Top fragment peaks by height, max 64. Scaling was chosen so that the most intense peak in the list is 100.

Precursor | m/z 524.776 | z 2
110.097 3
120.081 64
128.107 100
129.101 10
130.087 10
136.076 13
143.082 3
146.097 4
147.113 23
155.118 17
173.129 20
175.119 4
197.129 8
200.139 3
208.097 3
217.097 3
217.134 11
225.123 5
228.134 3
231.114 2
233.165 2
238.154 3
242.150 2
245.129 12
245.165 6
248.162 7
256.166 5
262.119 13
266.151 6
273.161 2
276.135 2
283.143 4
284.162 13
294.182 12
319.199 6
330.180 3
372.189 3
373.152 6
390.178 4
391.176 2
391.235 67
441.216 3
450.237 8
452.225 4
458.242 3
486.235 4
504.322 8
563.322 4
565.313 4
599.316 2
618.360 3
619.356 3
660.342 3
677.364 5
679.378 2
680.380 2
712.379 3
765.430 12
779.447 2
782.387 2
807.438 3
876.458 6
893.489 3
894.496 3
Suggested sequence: (-17.03)-QLFNIMATK
Certainty: 0.90
Modified residues: cyclisation to pyroglutamate on the N-terminus
Theoretical neutral mass: 1047.5423 Da
Share of listed intensity explained: 30%
Source protein: Uridine 5'-monophosphate synthase (692850, Q2F642)
Neutral mass: 1047.537 Da
Residues whose order the peaks leave open: Q1-L2
What each peak is: 120.081 immonium F | 129.101 y1-H2O | 130.087 y1-NH3 | 147.113 y1 | 197.129 a2 | 208.097 b2-NH3 | 225.123 b2 | 248.162 y2 | 273.161 y5-H2O(2+) | 319.199 y3 | 330.180 y6-H2O(2+) | 372.189 b3 | 450.237 y4 | 458.242 a4 | 486.235 b4 | 563.322 y5 | 599.316 b5 | 660.342 y6-NH3 | 677.364 y6

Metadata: The sample is from Bombyx mori. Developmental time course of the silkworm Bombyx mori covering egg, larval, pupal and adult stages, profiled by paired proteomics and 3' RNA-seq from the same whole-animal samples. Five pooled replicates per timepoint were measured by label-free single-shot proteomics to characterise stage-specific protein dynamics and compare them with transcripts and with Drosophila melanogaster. Recorded for this sample: material: whole animal; time: egg, freshly laid (white); stage: egg. The proteins were cleaved with trypsin. MS2 spectra: HCD, acquired on Orbitrap Exploris 480.